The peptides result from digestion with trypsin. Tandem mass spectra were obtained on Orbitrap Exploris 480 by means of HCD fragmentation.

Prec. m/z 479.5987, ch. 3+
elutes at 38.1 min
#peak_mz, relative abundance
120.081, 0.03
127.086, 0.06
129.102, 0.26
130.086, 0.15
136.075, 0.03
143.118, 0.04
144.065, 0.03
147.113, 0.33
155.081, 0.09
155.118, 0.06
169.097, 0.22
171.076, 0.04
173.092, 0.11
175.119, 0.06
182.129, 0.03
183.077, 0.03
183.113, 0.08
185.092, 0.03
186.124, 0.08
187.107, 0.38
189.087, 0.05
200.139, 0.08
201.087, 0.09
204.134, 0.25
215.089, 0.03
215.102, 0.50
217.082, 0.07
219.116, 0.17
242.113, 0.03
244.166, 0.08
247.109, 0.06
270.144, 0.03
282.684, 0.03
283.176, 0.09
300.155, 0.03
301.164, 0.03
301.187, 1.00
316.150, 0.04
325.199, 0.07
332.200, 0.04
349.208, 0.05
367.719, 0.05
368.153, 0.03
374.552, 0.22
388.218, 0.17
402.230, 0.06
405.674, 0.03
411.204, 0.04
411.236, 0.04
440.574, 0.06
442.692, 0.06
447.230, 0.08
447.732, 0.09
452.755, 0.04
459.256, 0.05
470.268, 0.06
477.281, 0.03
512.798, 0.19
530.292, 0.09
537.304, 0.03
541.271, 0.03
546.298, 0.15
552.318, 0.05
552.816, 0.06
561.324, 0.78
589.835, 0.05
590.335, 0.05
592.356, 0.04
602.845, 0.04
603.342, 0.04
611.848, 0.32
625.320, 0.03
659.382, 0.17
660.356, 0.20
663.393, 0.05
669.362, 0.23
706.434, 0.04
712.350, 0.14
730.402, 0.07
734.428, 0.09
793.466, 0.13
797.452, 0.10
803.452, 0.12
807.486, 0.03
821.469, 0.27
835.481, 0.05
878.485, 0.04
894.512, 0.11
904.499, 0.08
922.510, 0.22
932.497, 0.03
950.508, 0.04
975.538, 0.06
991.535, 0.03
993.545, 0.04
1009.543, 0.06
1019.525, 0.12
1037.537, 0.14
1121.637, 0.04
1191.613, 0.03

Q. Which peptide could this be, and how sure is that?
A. {"VDTPARPGLAASPGK": "99%"}

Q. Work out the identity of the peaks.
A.
* 127.09 = int(PG-CO)
* 129.10 = y1-H2O
* 130.09 = y1-NH3
* 147.11 = y1
* 155.08 = int(PG)
* 169.10 = int(PA)
* 185.09 = int(SP)
* 186.12 = y2-H2O
* 187.11 = a2
* 189.09 = int(DT-CO)
* 204.13 = y2
* 215.10 = b2
* 217.08 = int(DT)
* 242.11 = int(SPG)
* 270.14 = int(TPA)
* 283.18 = y3-H2O
* 301.19 = y3
* 316.15 = b3
* 325.20 = int(PAR)
* 374.55 = y12+++
* 388.22 = y4
* 459.26 = y5
* 477.28 = y10++
* 512.80 = y11++
* 530.29 = y6
* 552.32 = y12-H2O++
* 552.82 = y12-NH3++
* 561.32 = y12++
* 592.36 = int(PARPGL)
* 602.85 = y13-H2O++
* 603.34 = y13-H2O++ isotope
* 611.85 = y13++
* 660.36 = y14-H2O++
* 669.36 = y14++
* 797.45 = y9
* 1121.64 = y12
Another precursor seems to contribute: EAVLVNASR (2+), giving y1 175.12, b2 201.09, b3 300.16, y4 447.23, y5 546.30, y6 659.38